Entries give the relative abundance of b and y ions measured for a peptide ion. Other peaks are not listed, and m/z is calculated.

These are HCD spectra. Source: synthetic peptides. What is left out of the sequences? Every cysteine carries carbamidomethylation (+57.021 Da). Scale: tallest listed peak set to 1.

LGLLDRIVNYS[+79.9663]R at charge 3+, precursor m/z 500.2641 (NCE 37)
171.113/1.000 = b2+
175.119/0.660 = y1+
253.094/0.310 = y3++
284.197/0.300 = b3+
668.409/0.520 = b6+

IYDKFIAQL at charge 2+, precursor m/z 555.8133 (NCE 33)
132.102/0.560 = y1+
260.160/0.240 = y2+
277.155/0.380 = b2+
331.198/0.150 = y3+
392.182/0.200 = b3+
520.277/0.230 = b4+
667.345/1.000 = b5+
719.445/0.120 = y6+
780.429/0.470 = b6+
834.472/0.630 = y7+
851.466/0.540 = b7+
979.525/0.170 = b8+
997.535/0.420 = y8+

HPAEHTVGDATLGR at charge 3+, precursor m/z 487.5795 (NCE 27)
175.119/0.040 = y1+
232.140/0.030 = y2+
235.119/0.110 = b2+
286.632/0.200 = b5++
337.156/0.400 = b6++
345.224/0.060 = y3+
386.690/0.070 = b7++
394.717/0.020 = y8++
415.201/0.060 = b8++
435.199/0.130 = b4+
445.241/0.020 = y9++
446.272/0.150 = y4+
472.715/0.120 = b9++
508.233/0.050 = b10++
513.770/0.050 = y10++
517.309/0.260 = y5+
572.258/0.150 = b5+
578.291/0.020 = y11++
613.810/0.080 = y12++
632.336/0.140 = y6+
662.336/0.780 = y13++
673.305/0.040 = b6+
689.358/1.000 = y7+
788.426/0.340 = y8+
889.474/0.110 = y9+
1026.533/0.020 = y10+

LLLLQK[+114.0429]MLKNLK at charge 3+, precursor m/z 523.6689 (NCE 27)
227.175/0.160 = b2+
340.259/0.020 = b3+
374.240/0.010 = y3+
494.802/0.020 = y7++
558.832/0.070 = y8++
615.374/0.240 = y9++
671.916/1.000 = y10++
728.458/0.220 = y11++
746.459/0.010 = y6+

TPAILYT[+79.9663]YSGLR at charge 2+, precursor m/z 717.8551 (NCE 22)
175.119/0.130 = y1+
199.108/0.140 = b2+
270.145/0.480 = b3+
345.224/0.160 = y3+
383.229/0.770 = b4+
432.257/0.160 = y4+
496.313/0.450 = b5+
583.286/0.210 = y9++
595.320/0.230 = y5+
618.805/0.190 = y10++
659.376/0.180 = b6+
667.331/0.360 = y11++
776.334/0.140 = y6+
939.397/0.670 = y7+
1052.481/1.000 = y8+
1165.565/0.210 = y9+
1236.602/0.140 = y10+

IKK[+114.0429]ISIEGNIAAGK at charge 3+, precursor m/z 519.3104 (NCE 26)
147.113/0.090 = y1+
204.134/0.110 = y2+
242.186/0.060 = b2+
275.171/0.190 = y3+
299.208/0.040 = b4++
342.724/0.070 = b5++
346.208/0.400 = y4+
380.203/0.060 = y8++
399.266/0.150 = b6++
436.745/0.110 = y9++
459.293/0.130 = y5+
463.787/0.200 = b7++
484.324/0.120 = b3+
549.319/0.110 = b9++
573.336/0.130 = y6+
597.408/0.200 = b4+
605.861/0.080 = b10++
630.357/0.990 = y7+
657.872/0.130 = y12++
684.440/0.330 = b5+
721.920/0.270 = y13++
759.400/1.000 = y8+
797.524/0.180 = b6+
872.484/0.160 = y9+
959.516/0.130 = y10+
1097.631/0.060 = b9+

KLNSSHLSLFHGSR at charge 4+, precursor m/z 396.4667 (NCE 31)
175.119/0.190 = y1+
228.619/0.510 = y4++
242.186/0.020 = b2+
262.151/0.060 = y2+
302.154/0.230 = y5++
319.172/1.000 = y3+
334.180/0.080 = b6++
351.858/0.130 = y9+++
358.696/0.110 = y6++
380.868/0.040 = y10+++
390.722/0.040 = b7++
402.212/0.310 = y7++
409.879/0.090 = y11+++
434.238/0.200 = b8++
443.261/0.050 = b4+
447.893/0.120 = y12+++
456.231/0.620 = y4+
458.754/0.200 = y8++
485.588/0.090 = y13+++
490.780/0.030 = b9++
527.283/0.190 = y9++
530.293/0.040 = b5+
564.314/0.020 = b10++
570.799/0.080 = y10++
603.300/0.370 = y5+
614.315/0.130 = y11++
667.352/0.090 = b6+
671.337/0.160 = y12++
716.384/0.120 = y6+
803.416/0.360 = y7+
867.468/0.020 = b8+
916.500/0.160 = y8+
980.552/0.010 = b9+
1053.559/0.010 = y9+

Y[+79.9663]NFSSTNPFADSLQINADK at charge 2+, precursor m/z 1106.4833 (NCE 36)
147.113/0.070 = y1+
262.140/0.200 = y2+
333.177/0.180 = y3+
358.080/1.000 = b2+
447.220/0.430 = y4+
505.148/0.540 = b3+
560.304/0.290 = y5+
592.180/0.060 = b4+
688.362/0.170 = y6+
801.446/0.040 = y7+
888.479/0.250 = y8+
1003.505/0.240 = y9+
1074.543/0.190 = y10+
1221.611/0.060 = y11+
1318.664/0.440 = y12+
1432.707/0.060 = y13+